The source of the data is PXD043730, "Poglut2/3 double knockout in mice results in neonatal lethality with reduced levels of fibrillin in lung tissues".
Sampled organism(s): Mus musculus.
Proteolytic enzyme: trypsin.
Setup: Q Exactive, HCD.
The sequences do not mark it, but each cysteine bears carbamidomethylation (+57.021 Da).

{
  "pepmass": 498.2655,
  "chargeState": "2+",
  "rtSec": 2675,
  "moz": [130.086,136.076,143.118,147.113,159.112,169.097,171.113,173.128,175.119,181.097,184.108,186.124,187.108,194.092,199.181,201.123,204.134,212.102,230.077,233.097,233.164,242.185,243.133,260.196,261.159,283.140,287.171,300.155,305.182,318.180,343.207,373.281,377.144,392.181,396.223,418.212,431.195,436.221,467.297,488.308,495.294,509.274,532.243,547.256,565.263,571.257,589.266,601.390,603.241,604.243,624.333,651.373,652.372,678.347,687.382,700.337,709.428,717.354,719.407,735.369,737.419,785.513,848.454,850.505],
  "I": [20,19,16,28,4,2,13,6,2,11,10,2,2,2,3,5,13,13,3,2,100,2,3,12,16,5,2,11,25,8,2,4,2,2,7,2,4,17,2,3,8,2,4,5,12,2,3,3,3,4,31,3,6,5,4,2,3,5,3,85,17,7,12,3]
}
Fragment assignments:
| m/z | ion |
|---|---|
| 130.09 | y1-NH3 |
| 143.12 | LG-CO internal |
| 147.11 | y1 |
| 171.11 | LG internal |
| 186.12 | y2-H2O |
| 187.11 | y2-NH3 |
| 204.13 | y2 |
| 233.10 | MT internal |
| 233.16 | a2 |
| 243.13 | LE internal |
| 261.16 | b2 |
| 287.17 | y3-H2O |
| 300.16 | GLE internal |
| 305.18 | y3 |
| 318.18 | b3 |
| 418.21 | y4-H2O |
| 431.20 | GLEM internal |
| 436.22 | y4 |
| 547.26 | y5-H2O |
| 565.26 | y5 |
| 678.35 | y6 |
| 717.35 | y7-H2O |
| 735.37 | y7 |
| 848.45 | y8 |
Putative peptide: FLGLEMTGK 99%
Modifications: none | Chemical formula: C45H74N10O13S | Precursor mass error: +0.7 ppm | Backbone bonds with an ion: 8 of 8 | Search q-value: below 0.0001 | Observed mass: 994.516 Da | Order not shown by the fragments: none